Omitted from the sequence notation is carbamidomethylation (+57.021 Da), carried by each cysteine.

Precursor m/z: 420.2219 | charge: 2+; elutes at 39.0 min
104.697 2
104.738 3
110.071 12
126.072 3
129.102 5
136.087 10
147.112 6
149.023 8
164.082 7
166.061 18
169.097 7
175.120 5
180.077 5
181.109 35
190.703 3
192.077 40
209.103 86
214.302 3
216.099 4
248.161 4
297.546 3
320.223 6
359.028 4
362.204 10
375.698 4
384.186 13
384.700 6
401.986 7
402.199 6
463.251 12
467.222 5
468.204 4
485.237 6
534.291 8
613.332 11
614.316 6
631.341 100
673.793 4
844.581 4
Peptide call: AHPATNTK, 99%
Mods: none | Formula: C35H58N12O12 | Calculated mass: 838.4297 Da | Precursor error: -0.6 ppm | Intensity explained: 69% | Bonds covered: 7 of 7 | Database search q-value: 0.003 | Specificity: one end was not made by the enzyme
Fragment assignments:
110.07 → immonium H
129.10 → y1-H2O
147.11 → y1
169.10 → internal PA
181.11 → a2
209.10 → b2
216.10 → internal TN
248.16 → y2
362.20 → y3
375.70 → y7-H2O^2
384.19 → internal PATN
384.70 → y7^2
463.25 → y4
485.24 → internal PATNT
534.29 → y5
613.33 → y6-H2O
614.32 → y6-NH3
631.34 → y6

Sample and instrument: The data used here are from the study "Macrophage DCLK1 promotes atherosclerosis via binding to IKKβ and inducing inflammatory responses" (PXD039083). The sample under study is from Homo sapiens. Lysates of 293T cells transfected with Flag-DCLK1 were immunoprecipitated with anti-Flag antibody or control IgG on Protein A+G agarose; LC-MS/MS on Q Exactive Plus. Conditions of this sample: strain: HEK293T; material: cell lysate immunoprecipitate; genotype: Flag-DCLK1 overexpression; extract: co-immunoprecipitation. The peptides result from digestion with trypsin. Recorded with HCD fragmentation (instrument: Q Exactive Plus).